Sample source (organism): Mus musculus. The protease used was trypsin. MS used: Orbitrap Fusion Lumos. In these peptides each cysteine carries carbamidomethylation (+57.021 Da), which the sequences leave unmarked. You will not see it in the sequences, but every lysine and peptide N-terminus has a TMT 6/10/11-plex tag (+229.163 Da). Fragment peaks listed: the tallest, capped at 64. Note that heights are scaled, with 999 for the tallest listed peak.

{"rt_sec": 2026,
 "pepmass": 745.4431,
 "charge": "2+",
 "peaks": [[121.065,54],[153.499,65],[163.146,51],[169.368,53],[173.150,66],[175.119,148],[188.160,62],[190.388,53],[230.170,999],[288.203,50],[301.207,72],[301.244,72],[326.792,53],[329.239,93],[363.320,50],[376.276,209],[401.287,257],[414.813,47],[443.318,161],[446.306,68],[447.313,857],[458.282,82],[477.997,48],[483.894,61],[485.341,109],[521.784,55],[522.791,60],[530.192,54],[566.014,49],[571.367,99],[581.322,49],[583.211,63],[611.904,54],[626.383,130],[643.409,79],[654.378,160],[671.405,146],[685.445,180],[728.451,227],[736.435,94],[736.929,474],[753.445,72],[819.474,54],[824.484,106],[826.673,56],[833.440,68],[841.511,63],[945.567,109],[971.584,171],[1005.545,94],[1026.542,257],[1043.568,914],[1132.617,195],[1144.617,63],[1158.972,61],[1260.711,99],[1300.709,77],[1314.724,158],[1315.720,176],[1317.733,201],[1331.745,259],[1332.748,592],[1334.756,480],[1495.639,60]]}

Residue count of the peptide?
A total of 10 residues.

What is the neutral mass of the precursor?
1488.872 Da [(m/z − 1.00728) × 2].

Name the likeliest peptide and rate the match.
VRGEVASDAK [firm, 99%]

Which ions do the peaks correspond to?
230.170: intact tag
301.244: a1
329.239: b1
376.276: y1
447.313: y2
485.341: b2
581.322: y9++
643.409: a4
654.378: b4-NH3
671.405: b4
736.435: p-H2O++
736.929: p-NH3++
753.445: b5-NH3
819.474: y6
824.484: b6-NH3
841.511: b6
1005.545: y8
1026.542: b8-NH3
1043.568: b8
1144.617: y9-NH3

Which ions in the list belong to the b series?
b1, b2, b4, b6 and b8.

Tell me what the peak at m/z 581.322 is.
It is y9++ at m/z 581.322: the last 9 residues (RGEVASDAK), charge 2+.

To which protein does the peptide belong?
Galectin-1 (Lgals1, P16045), residues 20 to 29.